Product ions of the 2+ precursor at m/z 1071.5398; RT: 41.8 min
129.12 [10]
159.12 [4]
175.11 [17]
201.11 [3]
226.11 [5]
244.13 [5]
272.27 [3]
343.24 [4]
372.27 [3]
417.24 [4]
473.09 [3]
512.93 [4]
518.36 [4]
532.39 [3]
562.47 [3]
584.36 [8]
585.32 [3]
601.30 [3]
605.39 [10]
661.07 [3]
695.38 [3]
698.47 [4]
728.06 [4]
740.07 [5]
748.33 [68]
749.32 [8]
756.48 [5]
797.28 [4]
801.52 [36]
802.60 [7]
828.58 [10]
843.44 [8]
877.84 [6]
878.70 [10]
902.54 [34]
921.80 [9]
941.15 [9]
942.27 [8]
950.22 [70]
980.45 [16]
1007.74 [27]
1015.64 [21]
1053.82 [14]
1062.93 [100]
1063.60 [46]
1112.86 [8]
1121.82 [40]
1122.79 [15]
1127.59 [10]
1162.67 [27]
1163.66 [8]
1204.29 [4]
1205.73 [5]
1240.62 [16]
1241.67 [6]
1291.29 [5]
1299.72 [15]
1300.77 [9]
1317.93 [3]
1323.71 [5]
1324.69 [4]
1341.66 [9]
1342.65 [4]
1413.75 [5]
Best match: KDGWNQNHFITPVSTLER (confident, 99%)
Theoretical neutral mass: 2141.0654 Da; Share of listed intensity explained: 64%; Protein match: Plakophilin-4 (Pkp4, Q68FH0); Position in protein: 1002-1019; Measured neutral mass: 2141.065 Da
Ions assigned:
159.12: imm. W
175.11: y(1)
226.11: b(2)-H2O
244.13: b(2)
417.24: y(3)
518.36: y(4)
584.36: b(5)-NH3
585.32: b(5)-NH3 iso1
601.30: b(5)
605.39: y(5)
698.47: y(12)-H2O(2+)
801.52: y(7)
802.60: y(7) iso1
828.58: y(14)(2+)
843.44: b(7)
902.54: y(8)
921.80: y(15)(2+)
941.15: y(16)-H2O(2+)
950.22: y(16)(2+)
980.45: b(8)
1007.74: y(17)(2+)
1015.64: y(9)
1062.93: prec-H2O(2+)
1127.59: b(9)
1162.67: y(10)
1163.66: y(10) iso1
1240.62: b(10)
1241.67: b(10) iso1
1299.72: y(11)
1300.77: y(11) iso1
1323.71: b(11)-H2O
1341.66: b(11)
1342.65: b(11) iso1
1413.75: y(12)

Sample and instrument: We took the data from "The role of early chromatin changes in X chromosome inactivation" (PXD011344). Origin (species): Mus musculus. Experimental condition: strain: TX1072 female embryonic stem cell line or derived clone; material: embryonic stem cell nuclear extract; extract: anti-FLAG immunoprecipitation, on-bead digest. The proteins were cleaved with trypsin. Run on Orbitrap Fusion, fragmented with HCD. Fragment m/z values are accurate only to about 0.5.